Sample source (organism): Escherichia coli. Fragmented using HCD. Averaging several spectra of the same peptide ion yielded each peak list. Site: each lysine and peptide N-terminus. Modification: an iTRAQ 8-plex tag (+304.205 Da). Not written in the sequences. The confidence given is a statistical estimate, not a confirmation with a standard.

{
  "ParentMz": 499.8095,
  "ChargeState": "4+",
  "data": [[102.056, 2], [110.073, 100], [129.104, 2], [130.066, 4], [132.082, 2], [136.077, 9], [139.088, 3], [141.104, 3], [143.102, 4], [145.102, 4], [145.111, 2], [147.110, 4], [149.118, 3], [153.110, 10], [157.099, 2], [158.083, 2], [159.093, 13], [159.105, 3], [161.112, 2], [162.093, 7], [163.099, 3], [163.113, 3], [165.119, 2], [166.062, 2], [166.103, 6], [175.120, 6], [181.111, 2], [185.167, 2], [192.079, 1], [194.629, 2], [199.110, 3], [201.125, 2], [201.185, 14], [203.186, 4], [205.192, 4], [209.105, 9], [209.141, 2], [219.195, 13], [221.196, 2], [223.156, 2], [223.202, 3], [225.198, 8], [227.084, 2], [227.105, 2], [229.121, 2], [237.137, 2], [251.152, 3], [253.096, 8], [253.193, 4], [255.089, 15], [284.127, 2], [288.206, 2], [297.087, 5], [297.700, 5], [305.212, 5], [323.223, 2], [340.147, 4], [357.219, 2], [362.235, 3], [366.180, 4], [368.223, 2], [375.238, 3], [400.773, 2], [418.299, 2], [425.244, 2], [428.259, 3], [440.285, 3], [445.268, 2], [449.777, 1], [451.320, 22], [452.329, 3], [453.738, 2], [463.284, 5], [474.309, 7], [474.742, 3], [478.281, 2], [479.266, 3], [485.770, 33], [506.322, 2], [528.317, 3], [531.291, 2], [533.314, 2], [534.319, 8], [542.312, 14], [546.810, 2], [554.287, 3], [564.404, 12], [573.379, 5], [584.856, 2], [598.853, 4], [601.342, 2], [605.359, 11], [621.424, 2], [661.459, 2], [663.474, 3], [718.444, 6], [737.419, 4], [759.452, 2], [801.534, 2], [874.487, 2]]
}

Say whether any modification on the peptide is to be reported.
Modifications to report: none.

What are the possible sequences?
TGAALHDILHVLK - 99%

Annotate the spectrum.
- 110.07: imm H
- 201.13: int DI-CO
- 209.14: int HV-CO
- 223.16: int LH-CO
- 229.12: int DI
- 237.14: int HV
- 251.15: int LH
- 253.10: int HD
- 305.21: y(5)+++
- 366.18: int LHD
- 400.77: y(4)++
- 428.26: b(6)++
- 451.32: y(1)
- 452.33: y(1) isotope
- 463.28: b(2)
- 478.28: b(11)+++
- 479.27: int LHDI
- 485.77: b(7)++
- 506.32: a(3)
- 534.32: b(3)
- 542.31: b(8)++
- 564.40: y(2)
- 598.85: b(9)++
- 605.36: b(4)
- 663.47: y(3)
- 718.44: b(5)

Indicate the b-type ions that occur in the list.
b2, b3, b4, b5, b6, b7, b8, b9 and b11.

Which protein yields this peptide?
Exodeoxyribonuclease 7 large subunit (xseA, P04994), residues 149 to 161.

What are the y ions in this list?
y1, y2, y3, y4 and y5.